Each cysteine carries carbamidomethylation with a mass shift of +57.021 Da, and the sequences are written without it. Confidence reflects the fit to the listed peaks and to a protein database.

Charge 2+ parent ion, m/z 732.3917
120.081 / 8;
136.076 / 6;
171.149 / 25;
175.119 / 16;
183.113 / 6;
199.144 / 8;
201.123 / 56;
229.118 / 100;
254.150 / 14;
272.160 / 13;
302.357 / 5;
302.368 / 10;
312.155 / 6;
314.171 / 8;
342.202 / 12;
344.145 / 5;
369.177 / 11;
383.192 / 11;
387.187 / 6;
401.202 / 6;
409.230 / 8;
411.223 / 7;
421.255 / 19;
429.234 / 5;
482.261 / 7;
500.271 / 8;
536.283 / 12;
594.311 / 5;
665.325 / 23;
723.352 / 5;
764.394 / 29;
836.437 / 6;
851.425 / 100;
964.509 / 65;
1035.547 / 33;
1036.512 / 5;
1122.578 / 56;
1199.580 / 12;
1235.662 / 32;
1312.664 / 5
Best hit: VELSALSVEDFVR
Probability correct: 0.99
Modified residues: none
Elemental formula: C65H106N16O22
Monoisotopic mass: 1462.7668 Da
Share of listed intensity explained: 81%
Backbone bonds with an ion: 10 of 12
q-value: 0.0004
From protein: ATP-dependent protease ATPase subunit HslU (hslU, Q5ZXU0)
Position in protein: 328-340
Species: Legionella pneumophila
Precursor neutral mass: 1462.769 Da
Residues whose order the peaks leave open: V1-E2, F11-V12
Fragment assignments: 120.081 is imm. F, 175.119 is y1, 201.123 is a2, 229.118 is b2, 254.150 is LSA-18 internal, 272.160 is LSA internal, 342.202 is b3, 344.145 is VED internal, 401.202 is ELSA internal, 411.223 is b4-18, 421.255 is y3, 429.234 is b4, 482.261 is b5-18, 500.271 is b5, 536.283 is y4, 665.325 is y5, 764.394 is y6, 851.425 is y7, 964.509 is y8, 1035.547 is y9, 1122.578 is y10, 1235.662 is y11

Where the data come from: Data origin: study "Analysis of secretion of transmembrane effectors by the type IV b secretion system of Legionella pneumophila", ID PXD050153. The sample comes from Legionella pneumophila. The protease here was trypsin. Instrument: Q Exactive; fragmentation: HCD.